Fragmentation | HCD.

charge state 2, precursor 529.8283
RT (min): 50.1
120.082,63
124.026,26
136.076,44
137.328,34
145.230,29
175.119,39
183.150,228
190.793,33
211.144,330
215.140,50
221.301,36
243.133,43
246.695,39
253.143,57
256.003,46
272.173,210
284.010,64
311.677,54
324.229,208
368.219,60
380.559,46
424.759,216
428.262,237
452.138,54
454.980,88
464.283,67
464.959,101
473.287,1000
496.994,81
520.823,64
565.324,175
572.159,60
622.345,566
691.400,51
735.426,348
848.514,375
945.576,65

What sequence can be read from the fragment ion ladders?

Precursor neutral mass is 1057.642 Da (m/z 529.8283, charge state 2+).

y ions read from the C-terminal end; the starting point is water plus a proton (19.018):
y1 175.119: +156.101 = R
y2 272.173: +97.054 = P
y? 428.262: +156.089 = perhaps R, or G + V (order unknown)
y? 565.324: +137.062 = H
y? 622.345: +57.021 = G
y? 735.426: +113.081 = L/I
y? 848.514: +113.088 = L/I
y? 945.576: +97.062 = P
The whole peptide (MH+) lies 113.07 above the last y ion, matching L/I

Beginning at a proton (1.007), read the b ions from the N-terminus:
b2 211.144: +210.137 = perhaps L/I + P (order unknown)
b3 324.229: +113.085 = L/I

Reading, N- to C-terminus: LPLLGH[156.089]PR (unresolved stretches are given as masses). Read L as L or I.

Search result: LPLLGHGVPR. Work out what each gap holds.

GV accounts for the 156.089 gap (calc. 156.090).
Whole peptide: calculated 1057.640 Da, measured 1057.642.

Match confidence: very high, 99%
Matched peaks: 175.119 = y1 | 272.173 = y2 | 428.262 = y4 | 565.324 = y5 | 622.345 = y6 | 311.677 = y6^2 | 735.426 = y7 | 368.219 = y7^2 | 848.514 = y8 | 424.759 = y8^2 | 945.576 = y9 | 473.287 = y9^2 | 211.144 = b2 | 324.229 = b3 | 183.150 = a2 | 520.823 = prec-H2O^2